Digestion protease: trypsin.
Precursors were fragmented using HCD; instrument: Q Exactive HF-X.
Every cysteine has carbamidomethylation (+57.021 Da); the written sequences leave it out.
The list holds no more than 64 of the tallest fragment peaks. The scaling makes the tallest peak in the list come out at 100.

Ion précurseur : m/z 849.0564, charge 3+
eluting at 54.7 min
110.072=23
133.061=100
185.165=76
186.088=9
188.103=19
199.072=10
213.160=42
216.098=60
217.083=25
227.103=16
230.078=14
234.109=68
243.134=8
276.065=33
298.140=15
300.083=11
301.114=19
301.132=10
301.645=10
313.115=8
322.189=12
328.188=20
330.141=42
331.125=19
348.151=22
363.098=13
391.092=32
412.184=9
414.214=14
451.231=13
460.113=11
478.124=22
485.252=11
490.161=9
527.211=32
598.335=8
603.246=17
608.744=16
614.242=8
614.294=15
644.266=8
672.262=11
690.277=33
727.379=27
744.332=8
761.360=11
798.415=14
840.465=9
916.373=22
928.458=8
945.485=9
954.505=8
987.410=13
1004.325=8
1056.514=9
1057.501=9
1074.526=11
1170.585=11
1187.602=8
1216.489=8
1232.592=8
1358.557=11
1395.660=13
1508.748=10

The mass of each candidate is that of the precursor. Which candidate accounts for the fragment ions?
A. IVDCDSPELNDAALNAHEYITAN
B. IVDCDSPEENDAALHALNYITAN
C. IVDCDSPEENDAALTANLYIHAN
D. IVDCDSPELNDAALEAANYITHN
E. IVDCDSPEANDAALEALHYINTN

E

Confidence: 99%
Peak annotations:
- y1, 133.061
- a2, 185.165
- y2, 234.109
- y2-H2O, 216.098
- b2, 213.160
- y3-H2O, 330.141
- b6, 690.277
- internal DC, 276.065
- internal PEAND, 527.211
- internal DCD, 391.092
- y2-NH3, 217.083
- H immonium, 110.072
- b8, 916.373
- internal DCDS, 478.124
- y3, 348.151
- b3, 328.188
- y3-NH3, 331.125
- internal AND, 301.114
- b5, 603.246
- internal PE, 227.103
- internal PEA, 298.140
- internal ND, 230.078
- internal LHY, 414.214
- b9, 987.410
- internal CDS, 363.098
- internal EALH, 451.231
- internal ALH, 322.189
- y9, 1074.526
- b6-H2O, 672.262
- y6, 761.360
- y10-NH3, 1170.585
- internal ALHY, 485.252
- b13, 1358.557
- internal HY, 301.132
- y9-NH3, 1057.501
- internal PEAN, 412.184
- y9-H2O, 1056.514
- internal VDCD, 490.161
- internal AN, 186.088
- y8, 945.485
- internal LE, 243.134
- b11, 1216.489
- y6-NH3, 744.332
- y10, 1187.602